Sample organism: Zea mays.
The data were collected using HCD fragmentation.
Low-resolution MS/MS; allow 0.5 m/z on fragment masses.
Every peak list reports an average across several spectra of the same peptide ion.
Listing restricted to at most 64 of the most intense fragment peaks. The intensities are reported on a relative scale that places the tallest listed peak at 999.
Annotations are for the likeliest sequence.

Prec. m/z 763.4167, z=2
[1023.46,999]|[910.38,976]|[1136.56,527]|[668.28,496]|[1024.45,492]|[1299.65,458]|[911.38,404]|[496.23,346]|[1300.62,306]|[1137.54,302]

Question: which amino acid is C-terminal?
Lysine, symbol K.

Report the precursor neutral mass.
Applying (m/z − 1.00728) × 2 yields 1524.819 Da.

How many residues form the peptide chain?
The peptide has 13 residues.

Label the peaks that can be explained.
496.23  y4
668.28  y6 +GD
910.38  y8 +NQ
1023.46  y9 +L
1136.56  y10 +L
1299.65  y11 +Y
911.38  y8 iso1
1024.45  y9 iso1
1137.54  y10 iso1
1300.62  y11 iso1

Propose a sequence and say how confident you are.
LLYLLNQGDTFTK
Conf.: 99%

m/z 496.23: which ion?
The ion at m/z 496.23 is y4, corresponding to the last 4 residues (TFTK), charge 1+.

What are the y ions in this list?
y4, y6, y8, y9, y10 and y11.